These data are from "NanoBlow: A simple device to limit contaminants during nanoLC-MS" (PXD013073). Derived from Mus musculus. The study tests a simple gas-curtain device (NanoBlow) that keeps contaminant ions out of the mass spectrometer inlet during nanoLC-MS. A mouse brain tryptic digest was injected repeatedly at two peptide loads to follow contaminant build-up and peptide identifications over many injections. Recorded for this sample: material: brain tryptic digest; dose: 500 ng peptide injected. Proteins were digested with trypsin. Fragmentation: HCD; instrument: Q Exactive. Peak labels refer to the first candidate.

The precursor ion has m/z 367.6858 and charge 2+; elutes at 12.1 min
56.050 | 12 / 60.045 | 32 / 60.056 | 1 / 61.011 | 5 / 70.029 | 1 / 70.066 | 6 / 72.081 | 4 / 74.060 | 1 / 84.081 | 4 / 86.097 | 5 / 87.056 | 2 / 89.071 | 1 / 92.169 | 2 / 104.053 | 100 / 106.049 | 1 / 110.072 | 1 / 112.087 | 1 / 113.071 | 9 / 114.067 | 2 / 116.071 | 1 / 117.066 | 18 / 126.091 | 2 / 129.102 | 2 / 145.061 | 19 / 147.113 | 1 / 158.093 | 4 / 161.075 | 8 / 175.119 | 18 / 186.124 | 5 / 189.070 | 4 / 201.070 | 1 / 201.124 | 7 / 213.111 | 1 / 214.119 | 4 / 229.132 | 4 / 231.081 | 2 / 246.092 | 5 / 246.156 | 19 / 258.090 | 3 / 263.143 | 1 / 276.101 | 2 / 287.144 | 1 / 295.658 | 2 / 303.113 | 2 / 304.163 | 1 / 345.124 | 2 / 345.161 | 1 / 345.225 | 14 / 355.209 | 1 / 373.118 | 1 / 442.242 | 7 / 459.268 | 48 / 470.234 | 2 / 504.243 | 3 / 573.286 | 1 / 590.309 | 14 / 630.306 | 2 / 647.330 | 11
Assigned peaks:
  104.053 immonium M
  459.268 y_4
  60.045 a_1
  246.156 y_2
  145.061 b_2
  117.066 a_2
  175.119 y_1
  345.225 y_3
  590.309 y_5
  647.330 y_6
  161.075 GM-CO internal
  442.242 y_4-NH3
  246.092 MN internal
  186.124 NV-CO internal
  229.132 y_2-NH3
  72.081 immonium V
  214.119 NV internal
  189.070 GM internal
  158.093 y_1-NH3
  258.090 b_3-H2O
  87.056 immonium N
  276.101 b_3
  295.658 y_5 2+
  303.113 GMN internal
  630.306 y_6-NH3
  112.087 immonium R-NH3
  373.118 b_4-NH3
  573.286 y_5-NH3
  287.144 y_5-NH3 2+
  345.161 MNV internal
Best match: SGMNVAR [99%]
Elemental formula: C28H51N11O10S
Theoretical neutral mass: 733.3541 Da
Precursor mass error: +4.0 ppm
Matched intensity: 82%
Bond coverage: 6 of 6
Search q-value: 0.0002
From protein: Pyruvate kinase PKM (Pkm, P52480)
Taxon: Mus musculus
Order not fixed by the main ion series: none